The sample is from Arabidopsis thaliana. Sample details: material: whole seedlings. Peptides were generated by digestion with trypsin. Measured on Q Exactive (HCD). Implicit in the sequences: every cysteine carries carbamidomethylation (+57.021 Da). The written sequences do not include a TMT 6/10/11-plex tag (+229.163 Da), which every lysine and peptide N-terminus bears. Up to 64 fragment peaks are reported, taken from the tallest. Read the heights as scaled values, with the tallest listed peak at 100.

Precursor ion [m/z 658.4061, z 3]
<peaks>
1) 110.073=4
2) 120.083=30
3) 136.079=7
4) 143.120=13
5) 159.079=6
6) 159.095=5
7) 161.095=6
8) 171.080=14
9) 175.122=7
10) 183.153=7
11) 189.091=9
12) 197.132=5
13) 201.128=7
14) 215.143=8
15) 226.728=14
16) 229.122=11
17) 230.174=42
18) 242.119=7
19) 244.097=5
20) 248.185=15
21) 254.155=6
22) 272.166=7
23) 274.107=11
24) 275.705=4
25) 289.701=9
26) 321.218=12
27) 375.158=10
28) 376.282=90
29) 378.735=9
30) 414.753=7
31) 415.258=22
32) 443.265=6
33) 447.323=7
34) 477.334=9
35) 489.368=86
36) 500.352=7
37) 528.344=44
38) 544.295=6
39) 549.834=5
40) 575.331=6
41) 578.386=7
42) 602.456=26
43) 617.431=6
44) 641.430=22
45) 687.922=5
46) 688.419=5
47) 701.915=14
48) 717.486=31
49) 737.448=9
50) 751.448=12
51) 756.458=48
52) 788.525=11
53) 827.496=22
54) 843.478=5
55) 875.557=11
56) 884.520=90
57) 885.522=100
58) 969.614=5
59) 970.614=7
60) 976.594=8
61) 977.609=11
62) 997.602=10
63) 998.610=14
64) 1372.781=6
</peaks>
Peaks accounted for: y1 at 376.28; y2 at 489.37; y3 at 602.46; y4 at 717.49; y5 at 788.53; y6 at 875.56; b2 at 415.26; b3 at 528.34; b4 at 641.43; b5 at 756.46; b6 at 827.50; b7 at 884.52; b8 at 997.60; a3 at 500.35; a8 at 969.61; internal SA at 159.08; internal TS-CO at 161.10; internal TS-H2O at 171.08; internal TS at 189.09; internal IT-H2O at 197.13; internal ID-CO at 201.13; internal IT at 215.14; internal ID at 229.12; internal DAG at 244.10; internal GIT-H2O at 254.16; internal GIT at 272.17; internal SAD at 274.11; internal TSAD at 375.16; cleaved tag at 230.17; b7 iso1 at 885.52
First choice: GQLIDAGITSADILK (0.99)
Elemental formula: C82[13C]8H155N19[15N]2O27; Calculated monoisotopic mass: 1972.1610 Da; Explained intensity: 72%; Bond coverage: 13 of 14; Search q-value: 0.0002